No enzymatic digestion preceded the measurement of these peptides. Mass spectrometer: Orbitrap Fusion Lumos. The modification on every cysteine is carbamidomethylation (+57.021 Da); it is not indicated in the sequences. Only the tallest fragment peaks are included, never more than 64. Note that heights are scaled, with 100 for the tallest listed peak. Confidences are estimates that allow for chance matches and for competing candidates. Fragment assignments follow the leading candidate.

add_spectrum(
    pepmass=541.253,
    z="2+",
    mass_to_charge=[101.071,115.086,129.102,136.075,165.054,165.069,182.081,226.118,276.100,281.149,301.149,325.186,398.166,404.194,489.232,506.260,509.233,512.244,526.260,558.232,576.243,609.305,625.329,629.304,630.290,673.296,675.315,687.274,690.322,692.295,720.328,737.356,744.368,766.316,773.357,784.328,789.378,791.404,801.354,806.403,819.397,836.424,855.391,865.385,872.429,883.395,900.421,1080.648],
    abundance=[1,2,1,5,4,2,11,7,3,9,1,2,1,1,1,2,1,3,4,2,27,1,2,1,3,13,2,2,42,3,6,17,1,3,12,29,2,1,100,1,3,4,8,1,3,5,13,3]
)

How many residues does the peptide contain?
A total of 9 residues.

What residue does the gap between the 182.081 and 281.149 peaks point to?
gap=99.068; residue=valine (V); residue mass=99.068

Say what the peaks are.
  182.081 y1 +Y
  281.149 y2 +V
  506.260 y4 +PQ
  806.403 y7 +KGD
  276.100 b2 +M(+15.99)Q
  404.194 b3 +K
  576.243 b5 +GD
  673.296 b6 +P
  801.354 b7 +Q
  900.421 b8 +V
  489.232 y4-NH3
  789.378 y7-NH3
  512.244 b5-CH4SO
  558.232 b5-H2O
  737.356 b7-CH4SO
  784.328 b7-NH3
  836.424 b8-CH4SO
  883.395 b8-NH3
  773.357 a7
  872.429 a8
  226.118 internal-PQ
  301.149 internal-KGD
  325.186 internal-PQV
  398.166 internal-GDPQ
  101.071 imm(Q)
  136.075 imm(Y)

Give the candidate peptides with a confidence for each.
M(+15.99)QKGDPQVY
Chance of being right: 99%

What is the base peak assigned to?
You are looking at b7 at m/z 801.354, which corresponds to the first 7 residues (MQKGDPQ), charge 1+.

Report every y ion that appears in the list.
y1, y2, y4 and y7.

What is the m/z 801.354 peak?
m/z 801.354 corresponds to b7, i.e. the first 7 residues (MQKGDPQ), charge 1+.

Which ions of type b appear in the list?
b2, b3, b5, b6, b7 and b8.